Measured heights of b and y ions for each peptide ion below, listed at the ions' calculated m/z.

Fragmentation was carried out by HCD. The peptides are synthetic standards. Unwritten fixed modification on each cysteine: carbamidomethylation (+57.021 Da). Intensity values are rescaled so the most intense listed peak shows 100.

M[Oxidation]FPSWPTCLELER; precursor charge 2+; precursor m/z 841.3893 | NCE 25
(175.119,2%) y(1);(295.111,20%) b(2);(304.162,2%) y(2);(392.164,4%) b(3);(417.246,3%) y(3);(479.196,5%) b(4)
(509.255,2%) y(8)^2;(546.288,2%) y(4);(602.295,9%) y(9)^2;(659.372,2%) y(5);(665.275,10%) b(5);(694.337,100%) y(11)^2
(767.872,3%) y(12)^2;(819.403,2%) y(6);(920.451,3%) y(7);(1017.503,80%) y(8);(1203.583,10%) y(9);(1290.615,8%) y(10)
(1387.667,45%) y(11);(1534.736,1%) y(12)

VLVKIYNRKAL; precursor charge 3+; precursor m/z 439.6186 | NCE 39
(132.102,12%) y(1);(203.139,2%) y(2);(213.160,25%) b(2);(331.234,5%) y(3);(382.724,6%) y(6)^2;(439.266,9%) y(7)^2
(487.335,5%) y(4);(503.314,25%) y(8)^2;(552.848,10%) y(9)^2;(601.378,18%) y(5);(764.441,100%) y(6);(877.525,94%) y(7)
(1005.620,28%) y(8);(1104.689,4%) y(9)

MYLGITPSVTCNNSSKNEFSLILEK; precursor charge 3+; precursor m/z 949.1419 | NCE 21
(295.111,36%) b(2);(389.239,1%) y(3);(408.195,15%) b(3);(465.217,18%) b(4);(578.301,23%) b(5);(679.348,20%) b(6)
(863.433,1%) b(8);(891.938,2%) y(15)^2;(934.438,3%) b(17)^2;(942.462,9%) y(16)^2;(962.502,1%) b(9);(1035.512,3%) y(18)^2
(1084.039,100%) y(19)^2;(1134.562,100%) y(20)^2;(1191.104,12%) y(21)^2;(1219.615,53%) y(22)^2;(1276.157,27%) y(23)^2;(1357.689,3%) y(24)^2

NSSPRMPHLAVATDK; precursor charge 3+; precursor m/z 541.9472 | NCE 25
(147.113,35%) y(1);(202.082,35%) b(2);(262.140,8%) y(2);(289.114,4%) b(3);(363.187,6%) y(3);(385.684,4%) b(7)^2
(427.740,6%) y(8)^2;(434.225,15%) y(4);(454.214,98%) b(8)^2;(510.756,58%) b(9)^2;(533.293,46%) y(5);(541.787,92%) y(10)^2
(546.274,50%) b(10)^2;(595.809,75%) b(11)^2;(604.330,75%) y(6);(619.837,4%) y(11)^2;(631.327,19%) b(12)^2;(668.364,92%) y(12)^2
(673.309,10%) b(6);(681.851,4%) b(13)^2;(711.880,100%) y(13)^2;(717.414,48%) y(7);(739.364,52%) b(14)^2;(755.396,46%) y(14)^2
(770.361,6%) b(7);(907.420,10%) b(8)

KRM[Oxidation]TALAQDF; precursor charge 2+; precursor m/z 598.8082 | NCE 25
(166.086,7%) y(1);(281.113,17%) y(2);(285.203,1%) b(2);(359.207,2%) b(6)^2;(394.726,4%) b(7)^2;(409.172,10%) y(3)
(432.239,1%) b(3);(458.755,40%) b(8)^2;(480.209,7%) y(4);(516.269,100%) b(9)^2;(533.286,2%) b(4);(593.293,3%) y(5)
(604.324,7%) b(5);(717.408,22%) b(6);(788.445,21%) b(7);(916.503,14%) b(8);(1031.530,3%) b(9);(1068.514,3%) y(9)

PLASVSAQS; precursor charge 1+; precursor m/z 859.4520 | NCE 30
(211.144,52%) b(2);(234.108,16%) y(2);(282.181,100%) b(3);(305.146,6%) y(3);(369.213,90%) b(4);(392.178,11%) y(4)
(468.282,35%) b(5);(491.246,30%) y(5);(555.314,31%) b(6);(578.278,9%) y(6);(626.351,18%) b(7);(649.315,10%) y(7)
(754.409,24%) b(8)

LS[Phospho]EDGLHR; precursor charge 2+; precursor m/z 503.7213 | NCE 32
(175.119,50%) y(1);(241.645,12%) y(4)^2;(281.090,6%) b(2);(299.159,18%) y(5)^2;(312.178,34%) y(2);(363.680,3%) y(6)^2
(425.262,11%) y(3);(447.179,4%) y(7)^2;(482.283,100%) y(4);(597.310,71%) y(5);(726.353,23%) y(6);(893.351,6%) y(7)

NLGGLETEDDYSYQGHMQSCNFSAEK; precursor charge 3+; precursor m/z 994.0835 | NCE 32
(147.113,18%) y(1);(228.134,100%) b(2);(276.155,14%) y(2);(285.156,26%) b(3);(342.177,32%) b(4);(347.193,21%) y(3)
(434.225,42%) y(4);(455.261,7%) b(5);(581.293,14%) y(5);(584.304,5%) b(6);(669.782,7%) y(11)^2;(695.336,11%) y(6)
(698.293,6%) y(12)^2;(762.322,5%) y(13)^2;(843.854,8%) y(14)^2;(855.367,15%) y(7);(887.370,19%) y(15)^2;(942.399,29%) y(8)
(968.901,21%) y(16)^2;(1026.415,18%) y(17)^2;(1070.457,24%) y(9);(1083.928,18%) y(18)^2;(1148.449,11%) y(19)^2;(1198.973,29%) y(20)^2
(1201.498,28%) y(10);(1263.495,15%) y(21)^2;(1320.037,3%) y(22)^2;(1338.557,15%) y(11);(1348.547,3%) y(23)^2;(1377.058,13%) y(24)^2
(1395.578,35%) y(12);(1523.637,10%) y(13);(1686.700,14%) y(14);(1773.732,10%) y(15)

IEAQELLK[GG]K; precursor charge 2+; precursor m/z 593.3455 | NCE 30
(147.113,26%) y(1);(243.134,84%) b(2);(314.171,18%) b(3);(389.251,43%) y(2);(436.764,5%) y(6)^2;(442.230,8%) b(4)
(472.282,15%) y(7)^2;(502.335,31%) y(3);(536.803,11%) y(8)^2;(571.272,9%) b(5);(615.419,30%) y(4);(684.356,7%) b(6)
(744.461,46%) y(5);(797.440,11%) b(7);(872.520,23%) y(6);(943.557,100%) y(7);(1072.600,29%) y(8)

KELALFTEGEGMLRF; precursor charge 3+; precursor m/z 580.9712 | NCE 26
(166.086,26%) y(1);(258.145,2%) b(2);(283.660,2%) y(4)^2;(312.170,2%) y(5)^2;(322.187,17%) y(2);(351.713,3%) b(6)^2
(371.229,8%) b(3);(376.692,2%) y(6)^2;(402.237,16%) b(7)^2;(405.202,13%) y(7)^2;(435.271,32%) y(3);(442.266,13%) b(4)
(466.758,6%) b(8)^2;(469.724,7%) y(8)^2;(495.269,8%) b(9)^2;(520.247,18%) y(9)^2;(555.350,55%) b(5);(559.790,5%) b(10)^2
(566.312,17%) y(4);(588.301,7%) b(11)^2;(593.782,10%) y(10)^2;(623.333,100%) y(5);(650.324,3%) y(11)^2;(653.821,3%) b(12)^2
(702.419,48%) b(6);(752.376,24%) y(6);(788.414,35%) b(14)^2;(803.466,27%) b(7);(809.397,72%) y(7);(932.509,20%) b(8)
(938.440,23%) y(8);(989.530,12%) b(9);(1039.488,9%) y(9);(1118.573,2%) b(10);(1175.594,6%) b(11)

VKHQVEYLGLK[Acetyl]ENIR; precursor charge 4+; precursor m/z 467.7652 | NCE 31
(175.119,23%) y(1);(228.171,2%) b(2);(272.164,2%) y(6)^3;(288.203,13%) y(2);(333.187,8%) b(8)^3;(351.201,16%) y(5)^2
(402.246,47%) y(3);(442.735,9%) b(7)^2;(493.288,4%) b(4);(499.277,9%) b(8)^2;(527.788,29%) b(9)^2;(531.289,100%) y(4)
(584.330,13%) b(10)^2;(592.357,3%) b(5);(669.382,1%) b(11)^2;(701.394,38%) y(5);(721.399,6%) b(6);(871.500,4%) y(7)
(884.462,6%) b(7);(997.547,5%) b(8);(1054.568,25%) b(9);(1167.652,1%) b(10)

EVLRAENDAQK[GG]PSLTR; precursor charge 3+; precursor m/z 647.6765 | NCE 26
(175.119,3%) y(1);(229.118,2%) b(2);(276.167,1%) y(2);(287.171,8%) y(5)^2;(389.251,2%) y(3);(408.240,13%) y(6)^2
(464.230,4%) b(8)^2;(472.270,7%) y(7)^2;(476.283,3%) y(4);(498.303,3%) b(4);(499.749,5%) b(9)^2;(507.788,9%) y(8)^2
(565.302,2%) y(9)^2;(573.336,100%) y(5);(622.323,2%) y(10)^2;(684.847,35%) b(11)^2;(698.383,3%) b(6);(800.414,2%) y(13)^2
(812.426,4%) b(7);(815.473,20%) y(6);(856.956,6%) y(14)^2;(927.453,18%) b(8);(943.532,9%) y(7);(998.490,20%) b(9)
(1126.549,18%) b(10);(1368.687,3%) b(11)